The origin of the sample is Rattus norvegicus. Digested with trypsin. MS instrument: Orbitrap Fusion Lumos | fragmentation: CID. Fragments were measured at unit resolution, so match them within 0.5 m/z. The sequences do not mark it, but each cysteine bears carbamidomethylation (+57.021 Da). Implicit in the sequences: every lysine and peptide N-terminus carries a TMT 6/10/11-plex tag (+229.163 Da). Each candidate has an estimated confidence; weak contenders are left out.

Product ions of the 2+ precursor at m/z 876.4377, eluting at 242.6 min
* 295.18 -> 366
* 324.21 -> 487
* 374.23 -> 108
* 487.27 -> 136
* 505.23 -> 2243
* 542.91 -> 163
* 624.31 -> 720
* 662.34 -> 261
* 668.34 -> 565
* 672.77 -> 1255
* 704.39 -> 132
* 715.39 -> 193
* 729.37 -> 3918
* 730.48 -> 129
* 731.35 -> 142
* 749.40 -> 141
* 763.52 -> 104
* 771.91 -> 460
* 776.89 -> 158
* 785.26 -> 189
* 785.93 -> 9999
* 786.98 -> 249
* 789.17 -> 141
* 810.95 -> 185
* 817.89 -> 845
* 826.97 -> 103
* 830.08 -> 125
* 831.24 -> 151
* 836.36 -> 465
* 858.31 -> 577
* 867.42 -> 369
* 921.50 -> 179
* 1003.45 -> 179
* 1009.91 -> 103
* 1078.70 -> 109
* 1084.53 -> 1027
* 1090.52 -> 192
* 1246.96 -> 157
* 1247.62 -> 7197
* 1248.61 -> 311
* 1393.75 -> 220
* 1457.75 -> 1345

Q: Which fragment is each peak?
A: {"y2 +IY": 295.18, "y4 +PI": 505.23, "y5 +Y": 668.34, "b4": 662.34, "b5 +S": 749.40, "b7 +GD": 921.50, "b8 +Y": 1084.53, "b9 +Y": 1247.62, "b11 +PI": 1457.75, "p-H2O^2": 867.42, "b9 iso1": 1248.61}

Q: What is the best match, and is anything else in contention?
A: FDAVSGDYYPIIY
ID confidence: confident, 99%

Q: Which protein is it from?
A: CLPTM1 regulator of GABA type A receptor forward trafficking (Clptm1, A0ABK0M049), residues 288 to 300.

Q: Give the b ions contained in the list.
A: b4, b5, b7, b8, b9 and b11.

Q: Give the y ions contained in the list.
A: y2, y4 and y5.